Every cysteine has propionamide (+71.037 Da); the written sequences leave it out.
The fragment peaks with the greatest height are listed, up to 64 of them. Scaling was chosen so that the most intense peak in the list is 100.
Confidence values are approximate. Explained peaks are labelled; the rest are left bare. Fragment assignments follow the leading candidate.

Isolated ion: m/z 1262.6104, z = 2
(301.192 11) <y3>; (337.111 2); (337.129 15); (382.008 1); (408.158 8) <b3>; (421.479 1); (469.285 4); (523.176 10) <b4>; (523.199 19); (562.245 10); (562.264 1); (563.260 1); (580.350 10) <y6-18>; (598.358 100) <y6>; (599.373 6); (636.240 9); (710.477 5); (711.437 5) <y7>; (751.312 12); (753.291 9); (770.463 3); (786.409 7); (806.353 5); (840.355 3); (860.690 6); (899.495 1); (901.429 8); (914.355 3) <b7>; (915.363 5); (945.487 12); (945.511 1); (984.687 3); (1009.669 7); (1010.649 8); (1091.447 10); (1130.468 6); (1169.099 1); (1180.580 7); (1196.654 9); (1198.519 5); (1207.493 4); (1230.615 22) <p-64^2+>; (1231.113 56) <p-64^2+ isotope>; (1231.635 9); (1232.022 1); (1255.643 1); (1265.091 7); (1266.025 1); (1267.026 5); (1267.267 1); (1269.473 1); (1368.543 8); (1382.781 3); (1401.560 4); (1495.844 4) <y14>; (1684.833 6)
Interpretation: (ac)-M(ox)FADLDYDIEEDKLGIPTVPGK - 90%
Chemical formula: C113H174N24O39S
Theoretical neutral mass: 2523.2091 Da
Intensity explained: 47%
Bonds covered: 7 of 21
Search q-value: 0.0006
Protein match: PRKCA-binding protein (PICK1, Q9NRD5)
Position in protein: 1-22
Species: Homo sapiens
Observed mass: 2523.206 Da
Residues whose order the peaks leave open: M1-A3, L5-Y7, I9-G15, P17-V19, P20-K22

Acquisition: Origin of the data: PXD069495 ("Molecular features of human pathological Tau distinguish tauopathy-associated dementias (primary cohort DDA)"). The analysed material came from Homo sapiens. Proteolysis was carried out with trypsin. Acquisition instrument: timsTOF Pro.